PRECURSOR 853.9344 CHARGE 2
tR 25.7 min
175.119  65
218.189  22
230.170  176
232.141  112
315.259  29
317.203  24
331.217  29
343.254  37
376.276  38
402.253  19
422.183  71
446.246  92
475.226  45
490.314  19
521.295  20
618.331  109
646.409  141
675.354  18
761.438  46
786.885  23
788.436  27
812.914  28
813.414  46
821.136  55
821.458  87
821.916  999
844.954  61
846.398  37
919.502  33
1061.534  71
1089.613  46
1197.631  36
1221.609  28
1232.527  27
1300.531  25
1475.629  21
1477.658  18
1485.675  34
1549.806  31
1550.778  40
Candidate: [TMT6plex]-SEPQSLSNEALM[Oxidation]R
Estimated confidence: high
Elemental formula: C67[13C]4H120N19[15N]O26S
Calculated mass: 1705.8508 Da
Mass error: +2.0 ppm
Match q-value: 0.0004
Residues the ladder does not order: P3-M12
Peak annotations:
175.119  65 y1
218.189  22 none
230.170  176 whole tag
232.141  112 none
315.259  29 none
317.203  24 b1
331.217  29 none
343.254  37 none
376.276  38 none
402.253  19 none
422.183  71 none
446.246  92 b2
475.226  45 none
490.314  19 none
521.295  20 none
618.331  109 none
646.409  141 none
675.354  18 none
761.438  46 none
786.885  23 none
788.436  27 none
812.914  28 none
813.414  46 none
821.136  55 none
821.458  87 none
821.916  999 none
844.954  61 none
846.398  37 none
919.502  33 none
1061.534  71 none
1089.613  46 none
1197.631  36 none
1221.609  28 none
1232.527  27 none
1300.531  25 none
1475.629  21 none
1477.658  18 none
1485.675  34 none
1549.806  31 none
1550.778  40 none

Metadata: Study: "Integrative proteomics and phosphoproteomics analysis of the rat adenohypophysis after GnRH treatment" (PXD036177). Source species: Rattus norvegicus. Recorded for this sample: material: adenohypophysis; multiplexed conditions: negative control and GnRH (gonadorelin) treated. The protease here was trypsin. Which instrument and fragmentation? Q Exactive HF and HCD.